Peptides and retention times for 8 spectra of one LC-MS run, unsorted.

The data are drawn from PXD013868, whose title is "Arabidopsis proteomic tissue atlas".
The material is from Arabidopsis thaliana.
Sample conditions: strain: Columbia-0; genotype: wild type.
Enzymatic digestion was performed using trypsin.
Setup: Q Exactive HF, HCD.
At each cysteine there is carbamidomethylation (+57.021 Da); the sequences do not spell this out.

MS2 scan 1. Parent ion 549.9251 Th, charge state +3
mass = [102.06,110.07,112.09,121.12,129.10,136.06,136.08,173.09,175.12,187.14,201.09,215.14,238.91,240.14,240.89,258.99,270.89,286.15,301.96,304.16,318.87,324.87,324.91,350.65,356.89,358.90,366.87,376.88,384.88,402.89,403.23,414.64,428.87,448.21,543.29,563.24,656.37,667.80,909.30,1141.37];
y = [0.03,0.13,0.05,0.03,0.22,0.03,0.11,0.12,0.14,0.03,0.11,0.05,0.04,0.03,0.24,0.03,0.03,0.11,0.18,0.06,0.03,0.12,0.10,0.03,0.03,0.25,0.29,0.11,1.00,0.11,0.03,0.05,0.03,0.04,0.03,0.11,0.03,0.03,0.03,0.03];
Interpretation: AEIKDVYEHDESGR [0.99]
Peaks accounted for: 102.06: imm. E; 110.07: imm. H; 112.09: imm. R-NH3; 136.08: imm. Y; 173.09: a2; 175.12: y1; 201.09: b2; 350.65: y6²⁺; 448.21: y4; 563.24: y5; 656.37: b6; 667.80: y11²⁺
RT (min): 36.9

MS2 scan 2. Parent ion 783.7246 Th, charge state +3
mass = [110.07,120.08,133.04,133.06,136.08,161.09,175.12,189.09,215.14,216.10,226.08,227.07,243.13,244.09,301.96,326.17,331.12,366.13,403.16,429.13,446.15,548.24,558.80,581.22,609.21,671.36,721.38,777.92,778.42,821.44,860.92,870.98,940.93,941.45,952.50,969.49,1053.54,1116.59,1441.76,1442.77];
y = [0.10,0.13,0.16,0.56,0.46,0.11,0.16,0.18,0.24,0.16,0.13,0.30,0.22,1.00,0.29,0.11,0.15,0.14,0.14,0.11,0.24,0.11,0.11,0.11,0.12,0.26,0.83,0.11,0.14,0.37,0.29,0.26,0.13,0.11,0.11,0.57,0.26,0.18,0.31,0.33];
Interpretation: DQSDYVSIPVEGPYKPVHYR [0.99]
Peaks accounted for: 110.07: imm. H; 136.08: imm. Y; 175.12: y1; 216.10: a2; 226.08: b2-H2O; 227.07: b2-NH3; 244.09: b2; 326.17: int(PVE); 331.12: b3; 366.13: int(SDY); 429.13: b4-NH3; 446.15: b4; 558.80: y9²⁺; 581.22: a5; 609.21: b5; 671.36: y5; 721.38: y12²⁺; 777.92: y13²⁺; 778.42: y13²⁺ isotope; 821.44: y14²⁺; 870.98: y15²⁺; 952.50: y16²⁺; 1053.54: y18²⁺; 1116.59: y9; 1441.76: y12; 1442.77: y12 isotope
RT (min): 70.3

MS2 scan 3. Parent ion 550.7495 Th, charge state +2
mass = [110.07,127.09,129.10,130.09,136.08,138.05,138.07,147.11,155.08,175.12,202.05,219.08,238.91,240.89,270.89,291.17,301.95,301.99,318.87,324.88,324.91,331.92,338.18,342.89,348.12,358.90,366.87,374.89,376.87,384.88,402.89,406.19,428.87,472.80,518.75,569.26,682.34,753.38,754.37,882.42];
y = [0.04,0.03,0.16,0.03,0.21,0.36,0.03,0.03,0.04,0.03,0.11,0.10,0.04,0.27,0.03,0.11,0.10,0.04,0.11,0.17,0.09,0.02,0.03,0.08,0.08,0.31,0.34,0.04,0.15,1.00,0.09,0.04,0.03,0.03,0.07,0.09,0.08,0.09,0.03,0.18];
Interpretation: AM(ox)EALYDSGK [0.99]
Peaks accounted for: 129.10: y1-H2O; 130.09: y1-NH3; 136.08: imm. Y; 147.11: y1; 155.08: b2-CH4SO; 219.08: b2; 291.17: y3; 348.12: b3; 406.19: y4; 518.75: parent-CH4SO²⁺; 569.26: y5; 682.34: y6; 753.38: y7; 882.42: y8
RT (min): 35.2

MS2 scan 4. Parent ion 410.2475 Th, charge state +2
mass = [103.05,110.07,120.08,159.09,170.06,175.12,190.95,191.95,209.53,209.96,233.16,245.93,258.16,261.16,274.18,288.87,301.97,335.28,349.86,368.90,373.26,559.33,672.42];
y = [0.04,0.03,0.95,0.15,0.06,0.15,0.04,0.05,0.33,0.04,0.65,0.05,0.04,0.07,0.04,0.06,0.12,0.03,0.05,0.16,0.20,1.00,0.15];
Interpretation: FIGKQAR [0.85]
Peaks accounted for: 120.08: imm. F; 175.12: y1; 233.16: a2; 261.16: b2; 559.33: y5; 672.42: y6
RT (min): 87.5

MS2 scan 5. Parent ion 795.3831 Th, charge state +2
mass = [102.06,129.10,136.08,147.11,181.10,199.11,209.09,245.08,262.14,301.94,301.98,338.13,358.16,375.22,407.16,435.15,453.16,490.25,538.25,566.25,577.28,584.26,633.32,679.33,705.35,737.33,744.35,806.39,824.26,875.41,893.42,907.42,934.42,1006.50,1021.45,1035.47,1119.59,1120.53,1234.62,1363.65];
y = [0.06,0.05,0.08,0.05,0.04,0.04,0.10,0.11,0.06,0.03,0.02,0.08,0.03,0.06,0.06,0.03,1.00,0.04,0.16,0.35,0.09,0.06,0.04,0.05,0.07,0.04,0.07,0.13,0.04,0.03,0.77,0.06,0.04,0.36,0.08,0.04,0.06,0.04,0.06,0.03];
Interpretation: EPEDLISTQSDLDK [0.99]
Peaks accounted for: 102.06: a1; 129.10: y1-H2O; 147.11: y1; 199.11: a2; 209.09: b2-H2O; 245.08: int(ED); 262.14: y2; 338.13: b3-H2O; 358.16: int(EDL); 375.22: y3; 453.16: b4-H2O; 490.25: y4; 566.25: b5-H2O; 577.28: y5; 584.26: b5; 679.33: b6-H2O; 705.35: y6; 806.39: y7; 875.41: y8-H2O; 893.42: y8; 1006.50: y9; 1119.59: y10; 1234.62: y11; 1363.65: y12
RT (min): 64.1

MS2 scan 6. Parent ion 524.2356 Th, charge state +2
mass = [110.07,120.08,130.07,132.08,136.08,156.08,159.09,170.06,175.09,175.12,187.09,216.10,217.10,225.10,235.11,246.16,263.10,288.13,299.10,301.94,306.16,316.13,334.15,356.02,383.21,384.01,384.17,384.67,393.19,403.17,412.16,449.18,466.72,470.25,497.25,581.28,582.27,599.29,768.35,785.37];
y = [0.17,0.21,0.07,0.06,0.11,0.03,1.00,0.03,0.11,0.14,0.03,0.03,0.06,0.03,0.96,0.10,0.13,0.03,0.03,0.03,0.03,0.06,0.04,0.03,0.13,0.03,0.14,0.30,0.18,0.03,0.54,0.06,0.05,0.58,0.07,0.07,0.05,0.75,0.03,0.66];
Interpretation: DFWESHAR [0.99]
Peaks accounted for: 110.07: imm. H; 120.08: imm. F; 159.09: imm. W; 175.12: y1; 225.10: int(SH); 235.11: a2; 246.16: y2; 263.10: b2; 288.13: int(WE-CO); 306.16: int(FW-CO); 316.13: int(WE); 334.15: int(FW); 383.21: y3; 384.67: y6-NH3²⁺; 393.19: y6²⁺; 449.18: b3; 466.72: y7²⁺; 470.25: y4; 581.28: y5-H2O; 582.27: y5-NH3; 599.29: y5; 768.35: y6-NH3; 785.37: y6
RT (min): 51.5

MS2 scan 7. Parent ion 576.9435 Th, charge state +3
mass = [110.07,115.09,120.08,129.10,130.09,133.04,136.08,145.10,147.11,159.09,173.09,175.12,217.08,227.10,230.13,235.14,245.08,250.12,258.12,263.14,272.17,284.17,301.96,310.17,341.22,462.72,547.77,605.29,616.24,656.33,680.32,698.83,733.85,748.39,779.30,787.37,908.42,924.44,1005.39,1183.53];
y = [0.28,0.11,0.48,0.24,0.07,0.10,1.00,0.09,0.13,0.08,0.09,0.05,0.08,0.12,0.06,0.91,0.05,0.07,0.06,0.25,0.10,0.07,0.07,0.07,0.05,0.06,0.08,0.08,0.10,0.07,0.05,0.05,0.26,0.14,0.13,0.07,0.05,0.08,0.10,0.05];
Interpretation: YVAWDGLHMTEAAHK [0.99]
Peaks accounted for: 110.07: imm. H; 129.10: y1-H2O; 130.09: y1-NH3; 136.08: imm. Y; 147.11: y1; 159.09: imm. W; 230.13: int(AW-CO); 235.14: a2; 258.12: int(AW); 263.14: b2; 284.17: y2; 462.72: y8²⁺; 547.77: y10²⁺; 605.29: y11²⁺; 656.33: y6; 733.85: y13²⁺; 787.37: y7; 924.44: y8
RT (min): 66.4

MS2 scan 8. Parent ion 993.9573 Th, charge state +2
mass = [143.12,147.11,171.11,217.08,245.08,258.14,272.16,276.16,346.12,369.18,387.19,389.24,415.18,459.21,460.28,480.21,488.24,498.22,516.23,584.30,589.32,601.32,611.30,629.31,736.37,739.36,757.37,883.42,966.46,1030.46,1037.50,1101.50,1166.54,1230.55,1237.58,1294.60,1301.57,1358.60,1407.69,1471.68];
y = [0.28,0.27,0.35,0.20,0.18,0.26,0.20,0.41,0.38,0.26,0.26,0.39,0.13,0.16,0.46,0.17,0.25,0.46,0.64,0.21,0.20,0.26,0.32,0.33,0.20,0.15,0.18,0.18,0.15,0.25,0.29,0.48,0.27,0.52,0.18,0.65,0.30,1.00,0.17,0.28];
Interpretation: GLTDELGAEAM(ox)M(ox)FEALEK [0.99]
Peaks accounted for: 143.12: a2; 147.11: y1; 171.11: b2; 217.08: int(TD); 245.08: int(DE); 258.14: y2-H2O; 272.16: b3; 276.16: y2; 346.12: int(TDE); 369.18: b4-H2O; 387.19: b4; 389.24: y3; 415.18: int(DELG); 459.21: int(LTDE); 460.28: y4; 488.24: a5; 498.22: b5-H2O; 516.23: b5; 589.32: y5; 601.32: a6; 611.30: b6-H2O; 629.31: b6; 739.36: b8-H2O; 757.37: b8; 883.42: y7; 966.46: y8-CH4SO; 1030.46: y8; 1037.50: y9-CH4SO; 1101.50: y9; 1166.54: y10-CH4SO; 1230.55: y10; 1237.58: y11-CH4SO; 1294.60: y12-CH4SO; 1301.57: y11; 1358.60: y12; 1407.69: y13-CH4SO; 1471.68: y13
RT (min): 107.7